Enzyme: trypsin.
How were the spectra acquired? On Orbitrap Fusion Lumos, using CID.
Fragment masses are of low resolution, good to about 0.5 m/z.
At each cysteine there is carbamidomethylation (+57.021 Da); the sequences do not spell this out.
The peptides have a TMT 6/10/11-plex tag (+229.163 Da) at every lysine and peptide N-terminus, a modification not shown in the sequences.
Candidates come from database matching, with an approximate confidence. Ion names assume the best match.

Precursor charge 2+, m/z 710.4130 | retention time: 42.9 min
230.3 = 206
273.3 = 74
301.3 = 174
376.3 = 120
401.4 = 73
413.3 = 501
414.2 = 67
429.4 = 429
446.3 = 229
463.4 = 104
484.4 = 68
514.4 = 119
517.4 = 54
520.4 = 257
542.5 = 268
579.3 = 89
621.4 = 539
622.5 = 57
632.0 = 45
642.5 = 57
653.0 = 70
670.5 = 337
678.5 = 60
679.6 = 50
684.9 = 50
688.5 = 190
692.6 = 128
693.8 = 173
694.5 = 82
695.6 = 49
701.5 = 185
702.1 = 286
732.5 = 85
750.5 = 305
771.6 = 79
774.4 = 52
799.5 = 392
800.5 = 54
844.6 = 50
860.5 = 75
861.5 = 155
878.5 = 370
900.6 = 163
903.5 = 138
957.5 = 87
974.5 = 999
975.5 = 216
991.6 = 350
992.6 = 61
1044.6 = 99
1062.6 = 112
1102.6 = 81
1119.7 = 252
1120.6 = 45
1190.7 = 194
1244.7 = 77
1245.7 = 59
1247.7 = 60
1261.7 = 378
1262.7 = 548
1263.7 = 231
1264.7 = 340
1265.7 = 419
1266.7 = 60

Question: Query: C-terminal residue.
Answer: Lysine, written K.

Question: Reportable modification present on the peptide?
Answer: No, none.

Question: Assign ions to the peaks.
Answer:
- y4, 621.4
- b2, 429.4
- b5, 799.5
- y6, 878.5
- y7, 991.6
- b4, 670.5
- y5, 750.5
- b3, 542.5
- y3, 520.4
- y8, 1119.7
- y2-NH3, 446.3
- prec-H2O++, 701.5
- b1, 301.3
- b6, 900.6
- y6-NH3, 861.5
- y1, 376.3
- a3, 514.4
- y2, 463.4
- b8, 1044.6
- b7, 957.5
- y5-H2O, 732.5
- y8-NH3, 1102.6
- a5, 771.6
- y6-H2O, 860.5
- a1, 273.3
- a2, 401.4
- y7 isotope, 992.6
- y4 isotope, 622.5
- a4, 642.5
- b5 isotope, 800.5
- y8 isotope, 1120.6

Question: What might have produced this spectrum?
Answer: AQLQETGSK
Probability correct: 0.99

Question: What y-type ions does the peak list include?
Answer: y1, y2, y3, y4, y5, y6, y7 and y8.

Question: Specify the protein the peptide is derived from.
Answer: Envoplakin (Evpl, Q9D952), residues 1216 to 1224.